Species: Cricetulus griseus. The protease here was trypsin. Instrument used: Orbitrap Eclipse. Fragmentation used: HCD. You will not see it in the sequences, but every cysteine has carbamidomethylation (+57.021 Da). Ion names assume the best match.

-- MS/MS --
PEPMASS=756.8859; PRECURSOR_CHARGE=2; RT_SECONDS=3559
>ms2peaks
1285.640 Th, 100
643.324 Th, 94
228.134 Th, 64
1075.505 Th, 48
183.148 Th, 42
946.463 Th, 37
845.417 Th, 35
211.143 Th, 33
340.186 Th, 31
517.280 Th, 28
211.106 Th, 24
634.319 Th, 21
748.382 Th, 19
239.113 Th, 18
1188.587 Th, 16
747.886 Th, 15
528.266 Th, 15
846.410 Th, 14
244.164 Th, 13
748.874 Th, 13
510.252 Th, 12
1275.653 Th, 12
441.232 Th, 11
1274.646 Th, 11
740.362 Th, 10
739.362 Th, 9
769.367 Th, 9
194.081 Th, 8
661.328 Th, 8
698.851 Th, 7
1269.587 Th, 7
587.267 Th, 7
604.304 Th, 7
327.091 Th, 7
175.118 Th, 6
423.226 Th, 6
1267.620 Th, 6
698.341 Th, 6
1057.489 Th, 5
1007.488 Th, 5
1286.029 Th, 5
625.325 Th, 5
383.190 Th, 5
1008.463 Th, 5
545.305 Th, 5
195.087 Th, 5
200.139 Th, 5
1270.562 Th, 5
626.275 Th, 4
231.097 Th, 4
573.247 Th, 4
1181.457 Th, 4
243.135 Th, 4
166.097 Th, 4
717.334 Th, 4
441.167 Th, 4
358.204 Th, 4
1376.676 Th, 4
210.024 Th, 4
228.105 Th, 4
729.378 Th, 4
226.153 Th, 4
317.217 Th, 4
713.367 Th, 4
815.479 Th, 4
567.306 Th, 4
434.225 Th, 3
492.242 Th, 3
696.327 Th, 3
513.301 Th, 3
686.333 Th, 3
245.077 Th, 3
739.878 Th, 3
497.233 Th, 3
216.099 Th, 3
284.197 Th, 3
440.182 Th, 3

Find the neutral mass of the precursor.
Subtract 1.00728 from the m/z and multiply the result by 2: 1511.757 Da.

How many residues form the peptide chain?
Residues: 14.

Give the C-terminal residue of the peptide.
K, lysine.

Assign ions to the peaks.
{"517.280": "y4", "661.328": "y6 +GS", "845.417": "y8 +SP", "946.463": "y9 +T", "1075.505": "y10 +E", "1188.587": "y11 +L", "1285.640": "y12 +P", "643.324": "y12^2+", "228.134": "b2 +VQ", "567.306": "b5 +PLE", "1057.489": "y10-H2O", "1267.620": "y12-H2O", "634.319": "y12-H2O^2+", "211.106": "b2-NH3", "200.139": "a2", "747.886": "parent-H2O^2+", "183.148": "PL-CO internal", "211.143": "PL internal", "231.097": "ET internal", "243.135": "LE internal", "340.186": "PLE internal", "441.232": "PLET internal", "528.266": "PLETS internal", "748.382": "parent-H2O^2+ M+1"}

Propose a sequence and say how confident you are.
VQPLETSPGSPCLK (firm, 99%)

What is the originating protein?
Coiled-coil domain-containing protein 86 (Ccdc86, G3IE01), residues 52 to 65.